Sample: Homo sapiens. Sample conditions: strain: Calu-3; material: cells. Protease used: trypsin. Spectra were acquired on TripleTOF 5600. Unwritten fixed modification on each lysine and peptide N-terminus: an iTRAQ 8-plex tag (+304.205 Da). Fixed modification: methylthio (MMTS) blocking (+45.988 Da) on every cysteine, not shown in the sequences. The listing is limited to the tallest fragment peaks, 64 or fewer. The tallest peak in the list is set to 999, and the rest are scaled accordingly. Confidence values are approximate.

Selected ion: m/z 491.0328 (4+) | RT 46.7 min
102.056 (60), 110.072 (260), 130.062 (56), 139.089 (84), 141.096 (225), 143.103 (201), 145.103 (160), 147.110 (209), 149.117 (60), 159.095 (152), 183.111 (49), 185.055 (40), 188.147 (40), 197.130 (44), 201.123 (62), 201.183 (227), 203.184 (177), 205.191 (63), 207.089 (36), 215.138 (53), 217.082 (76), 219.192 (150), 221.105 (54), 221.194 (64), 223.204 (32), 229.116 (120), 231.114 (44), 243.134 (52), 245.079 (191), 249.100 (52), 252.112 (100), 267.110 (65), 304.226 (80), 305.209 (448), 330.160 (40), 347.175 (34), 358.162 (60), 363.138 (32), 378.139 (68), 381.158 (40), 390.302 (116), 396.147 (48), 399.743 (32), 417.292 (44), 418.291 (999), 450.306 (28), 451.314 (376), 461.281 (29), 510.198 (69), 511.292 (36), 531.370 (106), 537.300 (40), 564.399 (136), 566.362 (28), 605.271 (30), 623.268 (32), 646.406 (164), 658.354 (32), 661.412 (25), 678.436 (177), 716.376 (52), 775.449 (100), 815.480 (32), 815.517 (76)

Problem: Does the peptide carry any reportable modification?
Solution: No modification to report.

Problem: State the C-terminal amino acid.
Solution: Lysine, written K.

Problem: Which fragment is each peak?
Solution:
y1 +K	451.314
y2 +I	564.399
y3 +N	678.436
y4 +H	815.517
y6++ +EE	537.300
y8++ +EI	658.354
b1 +I	418.291
b3 +LD	646.406
b4 +E	775.449
y3-NH3	661.412
y4-NH3++	399.743
a1	390.302
internal-LDE	358.162
internal-EEH-H2O	378.139
internal-EEH	396.147
imm E	102.056
imm H	110.072
intact tag	305.209

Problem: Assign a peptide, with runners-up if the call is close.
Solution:
#1 ILDEIEEHNIK - 99%

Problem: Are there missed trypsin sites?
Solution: No missed cleavages.

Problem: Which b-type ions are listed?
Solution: b1, b3 and b4.